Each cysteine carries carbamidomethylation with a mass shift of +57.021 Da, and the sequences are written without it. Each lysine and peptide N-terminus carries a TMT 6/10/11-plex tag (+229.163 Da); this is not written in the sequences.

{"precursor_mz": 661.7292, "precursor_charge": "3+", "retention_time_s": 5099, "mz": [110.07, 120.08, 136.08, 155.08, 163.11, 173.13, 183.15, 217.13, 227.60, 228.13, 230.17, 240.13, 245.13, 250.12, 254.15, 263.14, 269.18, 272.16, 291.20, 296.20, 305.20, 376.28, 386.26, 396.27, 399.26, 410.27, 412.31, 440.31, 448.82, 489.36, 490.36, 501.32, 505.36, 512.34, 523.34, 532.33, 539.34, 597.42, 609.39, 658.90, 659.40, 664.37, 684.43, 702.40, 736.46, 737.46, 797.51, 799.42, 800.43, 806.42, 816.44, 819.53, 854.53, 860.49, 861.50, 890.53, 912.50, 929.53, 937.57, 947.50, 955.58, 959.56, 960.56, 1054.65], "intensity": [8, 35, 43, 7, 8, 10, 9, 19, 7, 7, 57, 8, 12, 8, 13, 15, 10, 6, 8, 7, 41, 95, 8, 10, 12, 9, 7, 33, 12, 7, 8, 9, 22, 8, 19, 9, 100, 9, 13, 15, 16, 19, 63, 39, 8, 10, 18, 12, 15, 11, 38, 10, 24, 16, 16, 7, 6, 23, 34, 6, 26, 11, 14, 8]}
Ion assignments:
539.34  y2
376.28  y1
684.43  b4
230.17  cleaved tag
136.08  imm Y
702.40  y3
816.44  y4
120.08  imm F
937.57  b7-H2O
440.31  b2
955.58  b7
854.53  b6
929.53  y5
217.13  int. PF-CO
797.51  b5
254.15  int. LGT-H2O
799.42  y4-NH3
245.13  int. PF
1054.65  b8
412.31  a2
228.13  int. LN
912.50  y5-NH3
272.16  int. LGT
Likeliest peptide: PLPFLGTVLNYYK (prob. 99%)
Precursor error: +0.6 ppm
Observed mass: 1982.166 Da
Order taken from the database: P1-L2, P3-F4

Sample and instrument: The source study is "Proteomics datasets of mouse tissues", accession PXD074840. The sample comes from Mus musculus. The sample: strain: C57BL/6N; sex: male and female mixed in TMT set. Protein digestion was performed with trypsin. Run on Orbitrap Exploris 240, fragmented with HCD.